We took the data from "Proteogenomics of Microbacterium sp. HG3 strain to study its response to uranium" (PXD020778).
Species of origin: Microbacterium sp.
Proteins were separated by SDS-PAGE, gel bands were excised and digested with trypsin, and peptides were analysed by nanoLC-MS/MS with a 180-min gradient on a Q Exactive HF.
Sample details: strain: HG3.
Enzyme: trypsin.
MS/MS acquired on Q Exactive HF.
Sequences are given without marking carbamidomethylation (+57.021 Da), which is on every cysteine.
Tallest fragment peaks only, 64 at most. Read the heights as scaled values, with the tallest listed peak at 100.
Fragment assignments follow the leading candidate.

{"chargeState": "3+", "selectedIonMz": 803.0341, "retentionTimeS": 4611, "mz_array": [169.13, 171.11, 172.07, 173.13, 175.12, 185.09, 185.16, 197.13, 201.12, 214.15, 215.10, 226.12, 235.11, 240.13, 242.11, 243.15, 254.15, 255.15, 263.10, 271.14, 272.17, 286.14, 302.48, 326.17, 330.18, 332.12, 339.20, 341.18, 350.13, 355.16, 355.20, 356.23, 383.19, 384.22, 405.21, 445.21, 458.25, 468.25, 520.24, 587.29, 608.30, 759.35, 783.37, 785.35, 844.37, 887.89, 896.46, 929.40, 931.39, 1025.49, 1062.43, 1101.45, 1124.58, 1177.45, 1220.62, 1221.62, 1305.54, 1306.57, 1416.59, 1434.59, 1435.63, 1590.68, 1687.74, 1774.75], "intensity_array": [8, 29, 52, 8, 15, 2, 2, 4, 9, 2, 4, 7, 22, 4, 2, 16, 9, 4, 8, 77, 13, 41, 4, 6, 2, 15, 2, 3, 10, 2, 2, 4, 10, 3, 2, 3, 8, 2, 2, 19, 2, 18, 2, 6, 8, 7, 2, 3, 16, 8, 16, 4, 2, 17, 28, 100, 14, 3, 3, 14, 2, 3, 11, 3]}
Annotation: 171.11 b2, 175.12 y1, 242.11 SPG internal, 254.15 PGV internal, 255.15 y2-17, 272.17 y2, 286.14 b3, 332.12 DFS-18 internal, 341.18 SPGV internal, 350.13 DFS internal, 355.20 LSPG internal, 383.19 PGVE internal, 458.25 y3, 520.24 b5, 587.29 y4, 759.35 y6, 844.37 y15^2, 887.89 y16^2, 931.39 y8, 1062.43 y9, 1177.45 y10, 1305.54 y11, 1416.59 y12-18, 1434.59 y12, 1590.68 y14, 1687.74 y15
Call: AVDFSLSPGVEKDMGDGDEWPR (prob. 0.99)
Mods: none; Monoisotopic mass: 2406.0798 Da; Error: +0.3 ppm; Cleavages seen: 16 of 21; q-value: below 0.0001; Order taken from the database: A1-V2, F4-S5, G9-V10, G15-D16, G17-D18